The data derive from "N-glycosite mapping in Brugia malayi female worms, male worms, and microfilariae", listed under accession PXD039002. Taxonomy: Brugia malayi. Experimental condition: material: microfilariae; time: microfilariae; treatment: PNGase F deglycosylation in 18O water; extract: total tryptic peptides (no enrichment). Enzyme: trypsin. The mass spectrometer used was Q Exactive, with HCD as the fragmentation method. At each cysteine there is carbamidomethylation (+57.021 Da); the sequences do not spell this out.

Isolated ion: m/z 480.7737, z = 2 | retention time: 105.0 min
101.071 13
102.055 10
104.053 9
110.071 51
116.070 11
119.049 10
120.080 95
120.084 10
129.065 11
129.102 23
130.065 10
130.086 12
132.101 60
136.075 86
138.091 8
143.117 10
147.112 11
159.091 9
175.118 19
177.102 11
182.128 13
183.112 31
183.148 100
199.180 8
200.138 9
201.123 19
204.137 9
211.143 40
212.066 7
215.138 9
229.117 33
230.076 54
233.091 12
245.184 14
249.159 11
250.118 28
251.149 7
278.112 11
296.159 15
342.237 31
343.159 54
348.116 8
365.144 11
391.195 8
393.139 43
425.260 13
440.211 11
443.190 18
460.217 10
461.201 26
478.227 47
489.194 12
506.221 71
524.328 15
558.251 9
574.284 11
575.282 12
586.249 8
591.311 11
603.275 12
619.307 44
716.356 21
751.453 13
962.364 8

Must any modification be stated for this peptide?
No, none.

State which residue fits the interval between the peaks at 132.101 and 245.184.
They sit 113.083 apart, and that matches leucine or isoleucine (L/I) (residue mass 113.084).

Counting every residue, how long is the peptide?
A total of 8 residues.

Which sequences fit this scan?
IDNYIPIL
Estimated probability: 0.99

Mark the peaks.
132.101 = y1; 245.184 = y2; 342.237 = y3; 229.117 = b2; 343.159 = b3; 506.221 = b4; 619.307 = b5; 716.356 = b6; 489.194 = b4-NH3; 201.123 = a2; 478.227 = a4; 591.311 = a5; 391.195 = int NYI; 393.139 = int DNY; 136.075 = Y immonium

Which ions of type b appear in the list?
b2, b3, b4, b5 and b6.

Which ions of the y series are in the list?
y1, y2 and y3.

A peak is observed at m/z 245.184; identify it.
m/z: 245.184 | Ion: y2 | Description: the last 2 residues (IL), charge 1+

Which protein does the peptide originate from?
V-type proton ATPase subunit (Bma-vha-16, A0A1I9G668), residues 370 to 377.